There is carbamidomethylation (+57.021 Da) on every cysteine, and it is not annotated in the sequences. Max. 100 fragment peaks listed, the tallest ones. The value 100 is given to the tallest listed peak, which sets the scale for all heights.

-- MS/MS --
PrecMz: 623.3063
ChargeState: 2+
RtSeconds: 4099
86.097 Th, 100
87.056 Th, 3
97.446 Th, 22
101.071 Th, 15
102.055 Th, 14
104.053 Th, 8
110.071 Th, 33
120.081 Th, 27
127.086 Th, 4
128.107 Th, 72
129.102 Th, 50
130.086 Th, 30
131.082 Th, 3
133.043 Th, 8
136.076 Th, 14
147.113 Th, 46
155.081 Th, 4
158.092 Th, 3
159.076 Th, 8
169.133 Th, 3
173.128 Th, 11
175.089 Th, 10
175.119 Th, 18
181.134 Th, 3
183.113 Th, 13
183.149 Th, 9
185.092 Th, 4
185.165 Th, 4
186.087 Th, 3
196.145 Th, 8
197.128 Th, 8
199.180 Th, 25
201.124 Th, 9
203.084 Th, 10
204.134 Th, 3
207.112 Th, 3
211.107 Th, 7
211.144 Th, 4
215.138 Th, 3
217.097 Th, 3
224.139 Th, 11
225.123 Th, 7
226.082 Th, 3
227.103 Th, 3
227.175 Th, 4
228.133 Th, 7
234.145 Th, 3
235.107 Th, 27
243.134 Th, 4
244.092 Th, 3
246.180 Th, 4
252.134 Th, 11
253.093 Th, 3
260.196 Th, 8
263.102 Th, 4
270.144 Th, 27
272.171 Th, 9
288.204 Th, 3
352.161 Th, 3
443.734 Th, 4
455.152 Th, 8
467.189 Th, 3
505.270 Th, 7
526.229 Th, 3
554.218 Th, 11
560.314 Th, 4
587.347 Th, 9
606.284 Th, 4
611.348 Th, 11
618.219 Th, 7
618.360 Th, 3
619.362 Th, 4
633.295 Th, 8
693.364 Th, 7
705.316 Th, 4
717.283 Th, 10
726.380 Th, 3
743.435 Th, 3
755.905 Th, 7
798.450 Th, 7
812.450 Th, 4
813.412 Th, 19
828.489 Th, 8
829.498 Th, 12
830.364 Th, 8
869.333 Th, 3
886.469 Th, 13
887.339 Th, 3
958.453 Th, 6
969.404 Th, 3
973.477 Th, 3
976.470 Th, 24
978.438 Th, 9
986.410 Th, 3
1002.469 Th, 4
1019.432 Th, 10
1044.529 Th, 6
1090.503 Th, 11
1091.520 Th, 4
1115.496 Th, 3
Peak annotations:
- L/I immonium, 86.10
- N immonium, 87.06
- H immonium, 110.07
- a1, 128.11
- y1-H2O, 129.10
- y1-NH3, 130.09
- Y immonium, 136.08
- y1, 147.11
- b2-H2O, 252.13
- int DH, 253.09
- y2, 260.20
- b2, 270.14
- int HDV, 352.16
- int SDHD, 455.15
- int DHDV, 467.19
- y5, 611.35
- y6, 726.38
- y7, 813.41
- b7-H2O, 869.33
- b7, 887.34
- y8-H2O, 958.45
- b8-NH3, 969.40
- y8, 976.47
- b8, 986.41
- y9, 1090.50
What it could be:
1. [Acetyl]-LNYSDHDVIK (confidence 0.85)
Matched intensity: 47%
Bond coverage: 8 of 9
Taxon: Mus musculus
Precursor neutral mass: 1244.598 Da
Stretches of unproven order: H6-D7

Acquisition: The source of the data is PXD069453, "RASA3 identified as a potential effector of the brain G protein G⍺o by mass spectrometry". Origin (species): Mus musculus. Experimental condition: material: whole brain lysate immunoprecipitate; treatment: control IgG IP; extract: gel plug in-gel tryptic digest. The digest was prepared with trypsin. The mass spectrometer used was Q Exactive Plus, with HCD as the fragmentation method.